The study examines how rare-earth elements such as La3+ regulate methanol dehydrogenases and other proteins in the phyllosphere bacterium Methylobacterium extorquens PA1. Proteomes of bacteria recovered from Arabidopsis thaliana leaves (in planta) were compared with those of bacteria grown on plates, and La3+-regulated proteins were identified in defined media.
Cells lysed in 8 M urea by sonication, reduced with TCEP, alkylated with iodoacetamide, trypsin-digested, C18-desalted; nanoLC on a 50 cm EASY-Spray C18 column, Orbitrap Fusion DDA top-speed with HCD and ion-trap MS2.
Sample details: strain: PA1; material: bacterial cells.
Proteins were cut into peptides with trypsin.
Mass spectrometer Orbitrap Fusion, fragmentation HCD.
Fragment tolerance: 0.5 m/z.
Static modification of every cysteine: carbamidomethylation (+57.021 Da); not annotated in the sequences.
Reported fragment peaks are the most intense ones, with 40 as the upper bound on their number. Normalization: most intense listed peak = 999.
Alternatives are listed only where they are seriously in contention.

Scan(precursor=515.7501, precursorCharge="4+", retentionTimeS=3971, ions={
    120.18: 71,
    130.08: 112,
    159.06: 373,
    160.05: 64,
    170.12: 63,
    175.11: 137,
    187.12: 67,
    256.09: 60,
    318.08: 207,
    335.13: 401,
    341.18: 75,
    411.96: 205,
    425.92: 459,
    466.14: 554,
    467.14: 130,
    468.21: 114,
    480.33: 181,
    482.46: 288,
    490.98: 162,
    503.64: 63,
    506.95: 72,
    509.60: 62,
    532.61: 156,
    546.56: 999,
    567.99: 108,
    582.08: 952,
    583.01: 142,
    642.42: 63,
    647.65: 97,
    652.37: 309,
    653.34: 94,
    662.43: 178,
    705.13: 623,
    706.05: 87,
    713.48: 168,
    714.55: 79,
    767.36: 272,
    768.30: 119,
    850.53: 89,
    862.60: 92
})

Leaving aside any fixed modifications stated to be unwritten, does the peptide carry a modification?
No, none.

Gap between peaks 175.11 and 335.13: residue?
gap=160.02; residue=cysteine (C) with carbamidomethylation; residue mass=160.03

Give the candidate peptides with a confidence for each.
IRAPGFAHLQAMDWMCR (0.99)

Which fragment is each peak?
120.18: imm(F) | 159.06: imm(W) | 175.11: y1 | 335.13: y2 | 341.18: b3 | 425.92: b8(2+) | 466.14: y3 | 467.14: y3+i | 482.46: b9(2+) | 532.61: b14(3+) | 546.56: b10(2+) | 582.08: b11(2+) | 642.42: b6 | 647.65: b12(2+) | 652.37: y4 | 653.34: y4+i | 705.13: b13(2+) | 713.48: b7 | 714.55: b7+i | 767.36: y5 | 768.30: y5+i | 850.53: b8

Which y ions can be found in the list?
y1, y2, y3, y4 and y5.

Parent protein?
NADH-quinone oxidoreductase subunit D (nuoD, A9W1N0), residues 357 to 373.